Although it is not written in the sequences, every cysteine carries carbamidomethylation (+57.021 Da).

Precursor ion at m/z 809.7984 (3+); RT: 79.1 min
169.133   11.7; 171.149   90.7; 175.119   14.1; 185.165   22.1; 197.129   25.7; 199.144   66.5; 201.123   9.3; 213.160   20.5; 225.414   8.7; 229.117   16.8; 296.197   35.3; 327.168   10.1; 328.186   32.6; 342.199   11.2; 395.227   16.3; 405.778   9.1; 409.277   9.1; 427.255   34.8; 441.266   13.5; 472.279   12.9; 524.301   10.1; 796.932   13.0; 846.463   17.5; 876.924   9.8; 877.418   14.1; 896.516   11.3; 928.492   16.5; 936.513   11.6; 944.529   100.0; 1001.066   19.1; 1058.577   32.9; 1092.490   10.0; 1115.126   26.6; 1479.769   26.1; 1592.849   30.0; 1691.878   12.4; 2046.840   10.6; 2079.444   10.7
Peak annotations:
m/z 395.227: y3 +FTK
m/z 1479.769: y13
m/z 1592.849: y14 +I
m/z 796.932: y14^2
m/z 846.463: y15^2 +V
m/z 944.529: y17^2 +PV
m/z 1001.066: y18^2 +L
m/z 1058.577: y19^2 +D
m/z 1115.126: y20^2 +L
m/z 199.144: b2 +VV
m/z 427.255: b4 +LD
m/z 896.516: b17^2
m/z 171.149: a2
m/z 169.133: int PV-CO
m/z 185.165: int VL-CO
m/z 197.129: int PV
m/z 201.123: int LD-CO
m/z 213.160: int VL
m/z 229.117: int LD
m/z 296.197: int PVV
m/z 328.186: int VLD
m/z 342.199: int LDL
m/z 409.277: int LPVV
m/z 441.266: int VLDL
Candidates, best first:
  VVLDLPVVITTASRPETIQFTK (confidence 90%)
Chemical formula: C111H187N27O33
Monoisotopic mass: 2426.3785 Da
Share of listed intensity explained: 81%
Source protein: Enoyl reductase (ER) domain-containing protein (ASPBRDRAFT_60884, A0A1L9UZX6)
Position in protein: 175-196
Precursor neutral mass: 2426.373 Da
Order taken from the database: P6-V7, T10-T17, I18-Q19, F20-K22

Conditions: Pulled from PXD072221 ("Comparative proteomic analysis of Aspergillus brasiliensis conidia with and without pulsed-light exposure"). Taxonomy: Aspergillus brasiliensis CBS 101740. The sample: strain: CBS 101740; material: conidia; treatment: pulsed light; dose: 1.24 J/cm2. Proteins were cut into peptides with trypsin. Measurements were performed with Q Exactive HF as the instrument.